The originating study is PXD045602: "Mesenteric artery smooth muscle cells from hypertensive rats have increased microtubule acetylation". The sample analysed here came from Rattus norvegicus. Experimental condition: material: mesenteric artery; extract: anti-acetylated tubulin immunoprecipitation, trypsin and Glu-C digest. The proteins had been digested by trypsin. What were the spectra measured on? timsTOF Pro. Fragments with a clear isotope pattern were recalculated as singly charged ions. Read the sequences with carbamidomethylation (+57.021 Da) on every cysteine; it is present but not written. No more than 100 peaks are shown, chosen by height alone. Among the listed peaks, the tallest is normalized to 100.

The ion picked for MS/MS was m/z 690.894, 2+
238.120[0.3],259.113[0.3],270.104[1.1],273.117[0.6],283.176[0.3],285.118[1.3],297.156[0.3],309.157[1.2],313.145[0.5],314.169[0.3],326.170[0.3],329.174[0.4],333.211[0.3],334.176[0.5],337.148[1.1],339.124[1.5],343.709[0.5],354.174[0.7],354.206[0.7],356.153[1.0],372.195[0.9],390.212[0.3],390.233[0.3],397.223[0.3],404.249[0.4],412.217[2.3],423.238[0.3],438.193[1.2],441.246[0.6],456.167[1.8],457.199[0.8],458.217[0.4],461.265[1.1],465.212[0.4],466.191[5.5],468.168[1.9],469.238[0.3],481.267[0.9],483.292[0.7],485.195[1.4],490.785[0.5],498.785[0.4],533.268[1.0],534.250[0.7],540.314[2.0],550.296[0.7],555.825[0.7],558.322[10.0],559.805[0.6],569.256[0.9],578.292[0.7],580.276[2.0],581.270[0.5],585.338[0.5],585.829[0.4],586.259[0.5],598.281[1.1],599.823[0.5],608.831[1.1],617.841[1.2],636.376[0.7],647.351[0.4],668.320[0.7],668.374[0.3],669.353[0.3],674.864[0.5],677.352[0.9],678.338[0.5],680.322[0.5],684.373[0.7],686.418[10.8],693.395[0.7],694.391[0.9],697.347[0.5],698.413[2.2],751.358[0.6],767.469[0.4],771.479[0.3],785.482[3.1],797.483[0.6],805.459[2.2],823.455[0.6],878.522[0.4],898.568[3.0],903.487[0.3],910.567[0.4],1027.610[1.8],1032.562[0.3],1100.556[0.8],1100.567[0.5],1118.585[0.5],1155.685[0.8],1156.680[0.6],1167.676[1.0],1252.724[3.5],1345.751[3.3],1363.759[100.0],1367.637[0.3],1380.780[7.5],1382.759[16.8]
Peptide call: QPGAELVKPGASVK 0.99
Formula: C61H105N17O19 | Calculated mass: 1379.7773 Da | Explained intensity: 27% | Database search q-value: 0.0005 | Specificity: one end was not made by the enzyme | Stretches of unproven order: P2-A4, S12-V13
Ions assigned: 333.21 y3 | 404.25 y4 | 461.27 y5 | 558.32 y6 | 686.42 y7 | 343.71 y7++ | 785.48 y8 | 898.57 y9 | 1027.61 y10 | 1252.72 y13 | 354.17 b4 | 617.84 b13++ | 540.31 y6-H2O | 767.47 y8-H2O | 337.15 b4-NH3 | 465.21 b5-H2O | 466.19 b5-NH3 | 578.29 b6-H2O | 678.34 b7-NH3 | 805.46 b8-H2O | 903.49 b9-NH3 | 1118.59 b12-NH3 | 608.83 b13-H2O++ | 1380.78 precursor | 283.18 internal KPG | 314.17 internal AEL | 412.22 internal PGASV